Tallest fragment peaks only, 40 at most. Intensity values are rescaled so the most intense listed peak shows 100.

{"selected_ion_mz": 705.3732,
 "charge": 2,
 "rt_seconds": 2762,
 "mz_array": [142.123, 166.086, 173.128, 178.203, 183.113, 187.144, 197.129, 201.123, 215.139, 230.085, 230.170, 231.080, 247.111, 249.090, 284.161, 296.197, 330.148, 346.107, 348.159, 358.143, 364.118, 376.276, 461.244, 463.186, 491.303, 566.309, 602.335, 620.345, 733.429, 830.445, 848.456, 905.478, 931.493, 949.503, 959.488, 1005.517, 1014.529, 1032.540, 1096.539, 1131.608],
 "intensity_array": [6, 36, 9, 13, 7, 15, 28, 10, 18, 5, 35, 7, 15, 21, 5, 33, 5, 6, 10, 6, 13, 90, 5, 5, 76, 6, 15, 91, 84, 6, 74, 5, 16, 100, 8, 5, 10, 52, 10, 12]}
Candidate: LTVM(+15.99)TDLEDK(+229.16)
Estimated probability: 0.99
Precursor error: -0.3 ppm | Explained intensity: 89% | Source protein: Vesicular integral-membrane protein VIP36 (Lman2, Q9DBH5) | Protein's organism: Mus musculus
Fragment assignments: 173.128: internal-TV-CO | 183.113: internal-TV-H2O | 187.144: a(2) | 197.129: b(2)-H2O | 201.123: internal-TV | 215.139: b(2) | 230.170: tag ion | 231.080: internal-M(+15.99)T-H2O | 247.111: internal-VM(+15.99) | 249.090: internal-M(+15.99)T | 296.197: b(3)-H2O | 330.148: internal-TVM(+15.99)-H2O | 346.107: internal-M(+15.99)TD-H2O | 348.159: internal-TVM(+15.99) | 364.118: internal-M(+15.99)TD | 376.276: y(1) | 461.244: b(4) | 463.186: internal-VM(+15.99)TD | 491.303: y(2) | 602.335: y(3)-H2O | 620.345: y(3) | 733.429: y(4) | 830.445: y(5)-H2O | 848.456: y(5) | 931.493: y(6)-H2O | 949.503: y(6) | 1032.540: y(7)-CH4SO | 1096.539: y(7) | 1131.608: y(8)-CH4SO

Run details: In terms of species, the sample is from Mus musculus. Recorded for this sample: run type: fraction series; material: liver; genotype: Hlcs floxed; time: 24 h fasted; tmt mix: eGFP-injected control and iCre-injected Hlcs liver knockout; fraction: 9. Protease for the digest: trypsin. Fragmentation: HCD; instrument: Orbitrap Fusion Lumos.